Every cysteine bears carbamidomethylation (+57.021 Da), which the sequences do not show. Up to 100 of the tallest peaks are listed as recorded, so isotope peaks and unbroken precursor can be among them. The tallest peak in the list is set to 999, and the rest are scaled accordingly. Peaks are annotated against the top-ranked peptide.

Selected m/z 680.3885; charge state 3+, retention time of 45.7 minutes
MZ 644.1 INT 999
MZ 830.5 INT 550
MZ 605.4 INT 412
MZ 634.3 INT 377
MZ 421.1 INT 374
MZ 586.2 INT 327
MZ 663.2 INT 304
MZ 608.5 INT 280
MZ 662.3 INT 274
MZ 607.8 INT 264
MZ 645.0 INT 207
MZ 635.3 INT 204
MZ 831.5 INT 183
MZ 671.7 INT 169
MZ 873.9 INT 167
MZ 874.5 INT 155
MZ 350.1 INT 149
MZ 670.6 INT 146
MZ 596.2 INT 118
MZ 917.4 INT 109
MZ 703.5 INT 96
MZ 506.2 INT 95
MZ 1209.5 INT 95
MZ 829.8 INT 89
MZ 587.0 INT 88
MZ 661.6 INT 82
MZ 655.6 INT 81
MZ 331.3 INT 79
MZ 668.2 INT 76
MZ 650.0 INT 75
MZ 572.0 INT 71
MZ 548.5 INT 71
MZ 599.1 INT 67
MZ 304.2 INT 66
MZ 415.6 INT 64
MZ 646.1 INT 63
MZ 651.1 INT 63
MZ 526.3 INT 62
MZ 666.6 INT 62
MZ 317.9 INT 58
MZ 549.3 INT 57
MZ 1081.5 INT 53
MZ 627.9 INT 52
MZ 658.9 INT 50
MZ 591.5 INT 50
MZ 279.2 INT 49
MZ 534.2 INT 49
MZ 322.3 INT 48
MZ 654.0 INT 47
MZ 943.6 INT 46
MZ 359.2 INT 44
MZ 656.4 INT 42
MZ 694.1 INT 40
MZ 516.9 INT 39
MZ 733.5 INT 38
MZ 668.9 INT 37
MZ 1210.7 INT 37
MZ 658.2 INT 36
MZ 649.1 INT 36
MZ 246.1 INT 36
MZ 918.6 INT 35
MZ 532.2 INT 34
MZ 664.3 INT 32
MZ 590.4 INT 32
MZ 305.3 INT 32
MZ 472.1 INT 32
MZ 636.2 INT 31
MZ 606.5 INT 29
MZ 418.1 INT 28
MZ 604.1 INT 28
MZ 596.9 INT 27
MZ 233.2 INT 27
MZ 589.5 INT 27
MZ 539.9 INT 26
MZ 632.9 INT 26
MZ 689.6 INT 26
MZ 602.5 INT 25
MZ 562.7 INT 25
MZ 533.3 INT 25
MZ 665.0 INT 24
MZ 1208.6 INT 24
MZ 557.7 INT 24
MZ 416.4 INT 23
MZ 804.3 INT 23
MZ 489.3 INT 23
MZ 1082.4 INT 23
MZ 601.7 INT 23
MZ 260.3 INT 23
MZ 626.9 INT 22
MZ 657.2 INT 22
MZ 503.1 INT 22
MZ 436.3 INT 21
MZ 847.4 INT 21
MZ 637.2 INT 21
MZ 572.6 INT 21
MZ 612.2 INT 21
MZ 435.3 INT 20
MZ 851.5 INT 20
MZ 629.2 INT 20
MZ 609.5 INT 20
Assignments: {"634.3": "y_6", "733.5": "y_7 +V", "830.5": "y_8 +P", "943.6": "y_9 +L", "644.1": "y_13(2+)", "873.9": "y_17(2+)", "655.6": "b_6", "1209.5": "b_12", "605.4": "b_12(2+)", "703.5": "b_14(2+) +PV", "596.2": "b_12-H2O(2+)", "635.3": "y_6 isotope", "656.4": "b_6 isotope", "831.5": "y_8 isotope"}
Best hit: ASK[+6.0201]PMK[+6.0201]PAASDLPVPAEGVR[+6.0201] - secure, 99%
Modifications: a heavy SILAC label on K3, a heavy SILAC label on K6 and a heavy SILAC label on R20
Formula: C70[13C]18H149N25O27S
Calculated mass: 2038.1379 Da
Precursor error: +2.8 ppm
Explained intensity: 37%
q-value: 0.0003
From protein: Caldesmon 1 (Cald1, E9QA15)
Residues: 666-685
Species: Mus musculus
Measured neutral mass: 2038.144 Da

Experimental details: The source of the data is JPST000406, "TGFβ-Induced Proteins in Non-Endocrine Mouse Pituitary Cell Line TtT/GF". The biological source of the sample is Mus musculus. Sample conditions: strain: TtT/GF; material: cultured cells; silac mix: vehicle (light) and TGFβ (heavy); fraction: fraction 19. Protease: trypsin. MS instrument: LTQ Orbitrap. Fragment m/z values are accurate only to about 0.5.